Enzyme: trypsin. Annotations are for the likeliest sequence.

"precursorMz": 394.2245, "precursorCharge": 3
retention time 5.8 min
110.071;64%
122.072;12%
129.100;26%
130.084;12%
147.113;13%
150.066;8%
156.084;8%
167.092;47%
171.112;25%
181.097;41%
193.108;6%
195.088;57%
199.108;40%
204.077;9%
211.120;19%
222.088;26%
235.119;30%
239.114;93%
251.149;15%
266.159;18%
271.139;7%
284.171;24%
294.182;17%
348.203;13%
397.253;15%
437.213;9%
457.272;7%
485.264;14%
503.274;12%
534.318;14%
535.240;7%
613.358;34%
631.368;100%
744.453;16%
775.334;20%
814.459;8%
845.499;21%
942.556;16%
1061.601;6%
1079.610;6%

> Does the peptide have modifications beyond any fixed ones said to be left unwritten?
Negative.

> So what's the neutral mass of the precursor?
Using (m/z − 1.00728) × 3, the mass is 1179.652 Da.

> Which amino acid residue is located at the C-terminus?
Lysine, symbol K.

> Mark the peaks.
y(1)+ (147.113), y(2)+ (284.171), y(3)+ (397.253), y(4)+ (534.318), y(5)+ (631.368), y(6)+ (744.453), y(7)+ (845.499), y(8)+ (942.556), y(9)+ (1079.610), b(2)+ (239.114), b(4)+ (437.213), y(2)-H2O+ (266.159), y(9)-H2O+ (1061.601), a(2)+ (211.120), internal-PT-CO (171.112), internal-PT-H2O (181.097), internal-PT (199.108), internal-HP (235.119), internal-HL (251.149), internal-IPH (348.203), internal-PHLH (485.264), imm(H) (110.071)

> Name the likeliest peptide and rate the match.
THPTIPHLHK
Reliability: 99%

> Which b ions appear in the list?
b2 and b4.

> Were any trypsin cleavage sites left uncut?
No, none.

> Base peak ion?
Identity of m/z 631.368: y(5)+ - the last 5 residues (PHLHK), charge 1+.